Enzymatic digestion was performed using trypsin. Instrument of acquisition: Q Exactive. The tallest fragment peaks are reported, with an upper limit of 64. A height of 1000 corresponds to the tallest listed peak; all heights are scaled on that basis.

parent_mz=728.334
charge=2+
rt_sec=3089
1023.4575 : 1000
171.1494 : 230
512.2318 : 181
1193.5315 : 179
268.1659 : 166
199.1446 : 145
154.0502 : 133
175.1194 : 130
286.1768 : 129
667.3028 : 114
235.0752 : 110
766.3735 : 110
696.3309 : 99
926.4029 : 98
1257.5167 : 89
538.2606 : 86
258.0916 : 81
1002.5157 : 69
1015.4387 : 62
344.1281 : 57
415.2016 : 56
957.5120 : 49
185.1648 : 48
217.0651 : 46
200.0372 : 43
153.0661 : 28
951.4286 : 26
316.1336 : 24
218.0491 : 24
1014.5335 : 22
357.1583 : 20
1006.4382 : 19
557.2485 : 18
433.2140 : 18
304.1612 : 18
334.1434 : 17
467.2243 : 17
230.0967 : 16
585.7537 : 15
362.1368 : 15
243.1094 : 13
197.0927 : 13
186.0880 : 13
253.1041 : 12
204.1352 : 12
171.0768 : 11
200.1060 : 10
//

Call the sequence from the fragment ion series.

For the precursor at m/z 728.334 in charge state 2+, the neutral mass is 1454.653 Da.

Reading the y ions from the C-terminus, with water plus a proton (19.018) as the start:
y1 175.1194: +156.1016 = R
y2 304.1612: +129.0418 = E
y3 467.2243: +163.0631 = Y
y4 538.2606: +71.0363 = A
y5 667.3028: +129.0422 = E
y6 766.3735: +99.0707 = V
y7 926.4029: +160.0294 = C(+57.02)
y8 1023.4575: +97.0546 = P
y10 1257.5167: +234.0592 = a gap that fits M(+15.99) + S (order open)
What is left from the last y ion to MH+: 198.14 = tentatively V + V

b-ion ladder, read starting at the N-terminus, from a single proton (1.007):
b2 199.1446: +198.1373 = tentatively V + V
b3 286.1768: +87.0322 = S
b4 433.2140: +147.0372 = M(+15.99)

Partial sequence: <198.1373>SM(+15.99)PC(+57.02)VEAYER.

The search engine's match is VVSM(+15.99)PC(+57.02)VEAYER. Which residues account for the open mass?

VV weighs 198.137, for the gap of 198.1373.
Total: 1454.653 Da calculated, 1454.653 Da from the precursor.

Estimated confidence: 99%
Fragment assignments: 175.12 y1 +R, 304.16 y2 +E, 467.22 y3 +Y, 538.26 y4 +A, 667.30 y5 +E, 766.37 y6 +V, 926.40 y7 +C(+57.02), 1023.46 y8 +P, 512.23 y8 2+, 585.75 y9 2+ +M(+15.99), 1257.52 y10 +S, 199.14 b2 +VV, 286.18 b3 +S, 433.21 b4 +M(+15.99), 1006.44 y8-NH3, 1193.53 y10-CH4SO, 268.17 b3-H2O, 415.20 b4-H2O, 171.15 a2, 696.33 precursor-CH4SO 2+, 217.07 int SM(+15.99)-H2O, 230.10 int PC(+57.02)-CO, 235.08 int SM(+15.99), 258.09 int PC(+57.02), 316.13 int VSM(+15.99)-H2O, 334.14 int VSM(+15.99), 357.16 int PC(+57.02)V